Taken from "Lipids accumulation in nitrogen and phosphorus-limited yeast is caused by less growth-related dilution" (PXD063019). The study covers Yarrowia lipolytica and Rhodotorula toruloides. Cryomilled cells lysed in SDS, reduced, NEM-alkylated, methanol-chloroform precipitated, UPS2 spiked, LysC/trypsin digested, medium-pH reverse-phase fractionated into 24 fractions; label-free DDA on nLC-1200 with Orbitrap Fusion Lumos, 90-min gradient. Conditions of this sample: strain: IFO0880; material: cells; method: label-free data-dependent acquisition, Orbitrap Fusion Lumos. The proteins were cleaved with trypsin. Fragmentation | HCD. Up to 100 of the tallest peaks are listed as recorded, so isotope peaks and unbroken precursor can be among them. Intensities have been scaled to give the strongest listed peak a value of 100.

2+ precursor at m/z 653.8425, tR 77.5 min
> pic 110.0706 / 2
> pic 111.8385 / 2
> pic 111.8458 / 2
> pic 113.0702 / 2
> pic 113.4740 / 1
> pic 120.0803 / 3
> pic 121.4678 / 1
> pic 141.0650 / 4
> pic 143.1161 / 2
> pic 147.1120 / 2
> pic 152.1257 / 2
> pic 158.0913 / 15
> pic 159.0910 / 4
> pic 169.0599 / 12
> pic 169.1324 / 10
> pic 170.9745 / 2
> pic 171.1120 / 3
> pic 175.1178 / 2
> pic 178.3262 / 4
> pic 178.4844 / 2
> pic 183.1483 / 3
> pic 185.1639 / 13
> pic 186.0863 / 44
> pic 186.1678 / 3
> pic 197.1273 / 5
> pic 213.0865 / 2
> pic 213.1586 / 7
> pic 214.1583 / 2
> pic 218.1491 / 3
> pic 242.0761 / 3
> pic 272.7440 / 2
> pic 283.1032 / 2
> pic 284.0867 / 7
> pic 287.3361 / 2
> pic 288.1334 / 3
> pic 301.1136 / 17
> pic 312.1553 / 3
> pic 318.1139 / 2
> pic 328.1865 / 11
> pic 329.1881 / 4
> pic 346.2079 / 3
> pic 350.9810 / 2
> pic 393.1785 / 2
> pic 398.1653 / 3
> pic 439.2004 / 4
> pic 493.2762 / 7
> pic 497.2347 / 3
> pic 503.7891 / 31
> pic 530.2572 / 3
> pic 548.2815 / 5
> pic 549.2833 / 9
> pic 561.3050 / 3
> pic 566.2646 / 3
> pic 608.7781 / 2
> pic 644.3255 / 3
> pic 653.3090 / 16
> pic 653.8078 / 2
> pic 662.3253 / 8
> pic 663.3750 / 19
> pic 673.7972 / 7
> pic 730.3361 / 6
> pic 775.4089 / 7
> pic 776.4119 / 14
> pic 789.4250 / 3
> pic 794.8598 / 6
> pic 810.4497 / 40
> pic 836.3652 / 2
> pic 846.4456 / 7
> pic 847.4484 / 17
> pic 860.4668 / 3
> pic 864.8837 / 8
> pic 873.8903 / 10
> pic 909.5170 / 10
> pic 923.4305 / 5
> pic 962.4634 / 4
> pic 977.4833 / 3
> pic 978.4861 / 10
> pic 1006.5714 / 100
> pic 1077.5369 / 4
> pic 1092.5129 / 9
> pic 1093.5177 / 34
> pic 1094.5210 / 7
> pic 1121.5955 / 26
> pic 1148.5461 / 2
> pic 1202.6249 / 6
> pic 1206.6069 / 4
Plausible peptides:
1. NADPVFGLFQAK (prob. 99%)
Mods: none
Formula: C61H91N15O17
Matched intensity: 54%
Backbone bonds with an ion: 9 of 11
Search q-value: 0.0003
Observed mass: 1305.670 Da
Order taken from the database: N1-A2, G7-L8
Ion assignments:
* 120.0803 = imm(F)
* 143.1161 = GL-CO internal
* 147.1120 = y1
* 158.0913 = a2
* 169.0599 = b2-NH3
* 169.1324 = PV-CO internal
* 171.1120 = GL internal
* 186.0863 = b2
* 197.1273 = PV internal
* 213.0865 = DP internal
* 218.1491 = y2
* 283.1032 = b3-H2O
* 284.0867 = b3-NH3
* 301.1136 = b3
* 312.1553 = DPV internal
* 346.2079 = y3
* 398.1653 = b4
* 493.2762 = y4
* 497.2347 = b5
* 503.7891 = y9(2+)
* 561.3050 = y10(2+)
* 663.3750 = y6
* 810.4497 = y7
* 909.5170 = y8
* 1006.5714 = y9
* 1121.5955 = y10